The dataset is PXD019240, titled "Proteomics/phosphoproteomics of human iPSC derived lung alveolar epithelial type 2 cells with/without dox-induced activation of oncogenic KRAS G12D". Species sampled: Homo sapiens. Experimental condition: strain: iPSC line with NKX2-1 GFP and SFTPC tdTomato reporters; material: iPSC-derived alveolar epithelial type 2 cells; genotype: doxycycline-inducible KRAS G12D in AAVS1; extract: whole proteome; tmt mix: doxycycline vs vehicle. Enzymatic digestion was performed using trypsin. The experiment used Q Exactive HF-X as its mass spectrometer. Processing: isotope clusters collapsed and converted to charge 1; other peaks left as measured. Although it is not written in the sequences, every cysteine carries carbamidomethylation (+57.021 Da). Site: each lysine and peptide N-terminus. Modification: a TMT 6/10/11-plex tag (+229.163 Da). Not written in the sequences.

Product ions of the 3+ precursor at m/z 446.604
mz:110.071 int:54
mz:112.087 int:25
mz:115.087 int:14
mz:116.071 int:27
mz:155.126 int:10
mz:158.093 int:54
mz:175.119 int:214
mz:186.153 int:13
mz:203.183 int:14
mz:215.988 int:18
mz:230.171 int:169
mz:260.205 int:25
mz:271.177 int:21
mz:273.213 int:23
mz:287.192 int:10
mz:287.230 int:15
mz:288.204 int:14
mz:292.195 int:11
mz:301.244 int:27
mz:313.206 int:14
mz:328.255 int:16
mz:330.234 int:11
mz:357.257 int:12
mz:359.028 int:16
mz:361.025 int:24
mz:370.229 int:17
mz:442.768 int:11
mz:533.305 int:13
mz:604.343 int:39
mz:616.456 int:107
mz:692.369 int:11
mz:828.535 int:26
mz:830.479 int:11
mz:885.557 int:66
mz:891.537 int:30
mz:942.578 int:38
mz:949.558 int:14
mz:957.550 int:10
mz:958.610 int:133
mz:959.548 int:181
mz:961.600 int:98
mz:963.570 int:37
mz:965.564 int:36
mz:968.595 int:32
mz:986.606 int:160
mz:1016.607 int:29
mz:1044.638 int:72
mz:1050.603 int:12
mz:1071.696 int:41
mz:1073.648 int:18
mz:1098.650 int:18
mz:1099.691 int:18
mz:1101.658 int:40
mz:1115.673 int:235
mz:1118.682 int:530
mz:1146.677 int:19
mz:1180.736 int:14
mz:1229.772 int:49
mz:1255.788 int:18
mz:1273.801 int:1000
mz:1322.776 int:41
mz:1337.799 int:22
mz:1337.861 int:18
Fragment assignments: 112.087 imm. R-NH3 | 158.093 y1-NH3 | 175.119 y1 | 230.171 cleaved tag | 271.177 y2-NH3 | 288.204 y2 | 533.305 y5 | 604.343 y6 | 828.535 b4-CH4SO | 885.557 b5-CH4SO | 949.558 b5 | 961.600 y7 | 986.606 b6-CH4SO | 1050.603 b6 | 1099.691 b7-CH4SO | 1337.799 p
Candidate sequences:
1) M(ox)KASGTLR, 0.90
Modified residues: oxidation on M1; Formula: C51[13C]8H106N14[15N]2O16S; Monoisotopic mass: 1336.7903 Da; Protein's organism: Homo sapiens; Order not fixed by the main ion series: S4-G5